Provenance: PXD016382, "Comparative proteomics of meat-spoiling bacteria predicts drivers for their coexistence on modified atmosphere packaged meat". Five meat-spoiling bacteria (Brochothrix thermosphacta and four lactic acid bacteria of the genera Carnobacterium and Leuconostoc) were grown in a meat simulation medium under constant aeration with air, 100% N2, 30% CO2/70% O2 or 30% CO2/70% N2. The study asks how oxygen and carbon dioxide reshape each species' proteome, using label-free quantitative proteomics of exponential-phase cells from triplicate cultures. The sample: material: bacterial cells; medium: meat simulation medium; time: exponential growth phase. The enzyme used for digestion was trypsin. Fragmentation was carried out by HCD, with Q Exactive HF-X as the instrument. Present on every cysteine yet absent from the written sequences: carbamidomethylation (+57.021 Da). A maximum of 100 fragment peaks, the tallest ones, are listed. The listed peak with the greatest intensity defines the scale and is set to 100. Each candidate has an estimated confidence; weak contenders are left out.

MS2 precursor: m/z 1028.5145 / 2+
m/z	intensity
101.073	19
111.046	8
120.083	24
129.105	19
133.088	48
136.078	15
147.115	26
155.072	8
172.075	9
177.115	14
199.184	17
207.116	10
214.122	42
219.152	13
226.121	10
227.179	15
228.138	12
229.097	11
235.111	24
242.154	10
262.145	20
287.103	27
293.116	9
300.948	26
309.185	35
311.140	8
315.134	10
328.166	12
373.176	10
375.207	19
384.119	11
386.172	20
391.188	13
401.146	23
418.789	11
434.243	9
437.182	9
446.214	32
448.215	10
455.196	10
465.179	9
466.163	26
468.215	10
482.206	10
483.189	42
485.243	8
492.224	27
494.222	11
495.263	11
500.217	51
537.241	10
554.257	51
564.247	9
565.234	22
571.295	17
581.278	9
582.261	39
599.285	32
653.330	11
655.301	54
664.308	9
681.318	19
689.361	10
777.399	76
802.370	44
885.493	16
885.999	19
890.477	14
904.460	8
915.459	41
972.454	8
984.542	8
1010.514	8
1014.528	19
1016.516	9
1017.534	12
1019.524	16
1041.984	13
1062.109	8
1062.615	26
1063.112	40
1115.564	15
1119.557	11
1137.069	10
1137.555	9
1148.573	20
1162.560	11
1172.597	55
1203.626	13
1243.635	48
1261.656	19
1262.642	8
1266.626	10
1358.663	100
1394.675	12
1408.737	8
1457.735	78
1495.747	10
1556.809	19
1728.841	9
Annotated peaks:
ion	m/z
y_1 +K	147.115
y_2 +D	262.145
y_3 +E	391.188
y_4 +Y	554.257
y_5 +T	655.301
y_6 +F	802.370
y_7 +L	915.459
y_8 +V	1014.528
y_10 +GT	1172.597
y_11 +A	1243.635
y_12 +D	1358.663
y_13 +V	1457.735
y_14 +V	1556.809
y_16 +GD	1728.841
b_2 +VN	214.122
b_3 +N	328.166
b_5 +GD	500.217
b_6 +V	599.285
y_1-18	129.105
y_3-18	373.176
b_3-17	311.140
b_5-18	482.206
b_5-17	483.189
b_6-18	581.278
b_6-17	582.261
a_6	571.295
internal NG	172.075
internal NN	229.097
internal NGD	287.103
internal YE	293.116
internal NGDV	386.172
internal NNGD	401.146
imm. F	120.083
imm. Y	136.078
ID: VNNGDVVDAGTVLFTYEDK
Confidence in the match: firm, 99%
Mods: none
Bonds covered: 15 of 18
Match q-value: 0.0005
Protein: Transporter (RAK27_06605, A0AAW9JUR0)
Taxon: Carnobacterium maltaromaticum
Neutral mass: 2055.014 Da